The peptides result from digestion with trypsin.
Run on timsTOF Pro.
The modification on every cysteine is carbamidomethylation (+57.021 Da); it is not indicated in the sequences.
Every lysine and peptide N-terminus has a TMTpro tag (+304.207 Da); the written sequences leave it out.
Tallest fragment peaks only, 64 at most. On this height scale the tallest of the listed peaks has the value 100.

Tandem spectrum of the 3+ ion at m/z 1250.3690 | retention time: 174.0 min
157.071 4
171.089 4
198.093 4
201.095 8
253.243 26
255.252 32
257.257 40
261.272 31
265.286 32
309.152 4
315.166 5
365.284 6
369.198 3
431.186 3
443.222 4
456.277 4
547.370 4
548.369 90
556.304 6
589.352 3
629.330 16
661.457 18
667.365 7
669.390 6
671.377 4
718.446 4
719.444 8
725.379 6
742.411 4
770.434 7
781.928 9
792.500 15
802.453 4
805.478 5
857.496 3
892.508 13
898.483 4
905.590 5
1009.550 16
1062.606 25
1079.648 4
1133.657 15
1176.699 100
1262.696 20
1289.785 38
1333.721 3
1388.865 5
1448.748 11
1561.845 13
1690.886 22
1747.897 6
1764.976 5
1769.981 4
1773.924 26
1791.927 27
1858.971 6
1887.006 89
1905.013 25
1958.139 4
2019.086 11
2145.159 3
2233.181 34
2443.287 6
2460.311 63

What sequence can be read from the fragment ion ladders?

Precursor m/z 1250.3690 at 3+ works out to 3748.085 Da neutral mass.

y-ion series, C-terminus onward, starting at 19.018 (water plus a proton):
y2 548.369: +529.351 = a gap, perhaps K(+304.21) + P
y3 661.457: +113.088 = L/I
y4 792.500: +131.043 = M
y5 905.590: +113.090 = L/I
y7 1079.648: +174.058 = maybe S + S
y8 1176.699: +97.051 = P
y9 1289.785: +113.086 = L/I
y10 1388.865: +99.080 = V
The whole peptide (MH+) lies 2360.23 above the last y ion, matching a gap of unknown composition

Starting from a proton (1.007), the b series reads from the N-terminus:
b? 718.446: +717.439 = a gap of unknown composition
b? 805.478: +87.032 = S
b? 892.508: +87.030 = S
b? 1062.606: +170.098 = a gap, perhaps A + V, or G + L/I
b? 1133.657: +71.051 = A
b? 1262.696: +129.039 = E
b? 1333.721: +71.025 = A
b? 1448.748: +115.027 = D
b? 1561.845: +113.097 = L/I
b? 1690.886: +129.041 = E
b? 1791.927: +101.041 = T
b? 1905.013: +113.086 = L/I
b? 2233.181: +328.168 = a gap of unknown composition
b? 2460.311: +227.130 = a gap, perhaps A + R, or L/I + N, or Q + V

The complement of y 1388.865 lies 128.05 from b 2233.181: Q

Sequence with mass gaps: [717.439 Da]SS[170.098 Da]AEADLETL[328.168 Da]QVLP[174.058 Da]LML[529.351 Da]. Mass does not tell L from I, so L stands for either.

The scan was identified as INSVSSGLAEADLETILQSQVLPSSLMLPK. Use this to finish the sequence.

The gap of 717.439 is [TMTpro]-INSV, calculated 717.435.
The gap of 170.098 is GL, calculated 170.106.
The gap of 328.168 is LQS, calculated 328.175.
The gap of 174.058 is SS, calculated 174.064.
The gap of 529.351 is PK[TMTpro], calculated 529.355.
Peptide mass: 3748.083 Da (calculated).

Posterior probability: 0.99
Peak annotations: int SQV 315.17; y_2 548.37; int PSSLML 629.33; y_3 661.46; b_4 718.45; y_4 792.50; b_5 805.48; y_13-H2O(2+) 857.50; b_6 892.51; y_5 905.59; b_8 1062.61; y_7 1079.65; b_9 1133.66; y_8 1176.70; b_10 1262.70; y_9 1289.79; b_11 1333.72; y_10 1388.87; b_12 1448.75; b_13 1561.85; b_14 1690.89; b_15-H2O 1773.92; b_15 1791.93; b_16-H2O 1887.01; b_16 1905.01; y_15 1958.14; b_19 2233.18; b_21-NH3 2443.29; b_21 2460.31